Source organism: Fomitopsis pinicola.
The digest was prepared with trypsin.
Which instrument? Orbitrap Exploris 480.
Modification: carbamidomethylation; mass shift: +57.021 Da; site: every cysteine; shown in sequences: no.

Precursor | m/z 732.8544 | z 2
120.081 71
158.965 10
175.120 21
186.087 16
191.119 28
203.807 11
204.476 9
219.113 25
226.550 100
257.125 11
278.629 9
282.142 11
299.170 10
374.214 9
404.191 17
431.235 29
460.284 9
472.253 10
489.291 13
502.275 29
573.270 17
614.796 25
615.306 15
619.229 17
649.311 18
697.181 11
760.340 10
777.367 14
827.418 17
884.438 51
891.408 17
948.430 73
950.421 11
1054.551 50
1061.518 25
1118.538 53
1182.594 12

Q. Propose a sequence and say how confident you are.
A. FAQGLGNQM[+15.9949]AGAQR, 99%

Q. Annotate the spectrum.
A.
imm(F): 120.081
y1: 175.120
int QG: 186.087
a2: 191.119
b2: 219.113
int AQG: 257.125
int QGL: 299.170
y3: 374.214
b4: 404.191
y4: 431.235
y5: 502.275
y6: 649.311
y7-NH3: 760.340
y7: 777.367
y8-CH4SO: 827.418
y9-CH4SO: 884.438
y8: 891.408
y9: 948.430
y10: 1061.518
y11: 1118.538
y12-CH4SO: 1182.594

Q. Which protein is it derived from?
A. Eukaryotic translation initiation factor 3 subunit C (NIP1, A0A165SID9, Daedalea quercina), residues 837 to 850; the same sequence is also encoded elsewhere (other genes: 1).

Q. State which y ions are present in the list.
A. y1, y3, y4, y5, y6, y7, y8, y9, y10 and y11.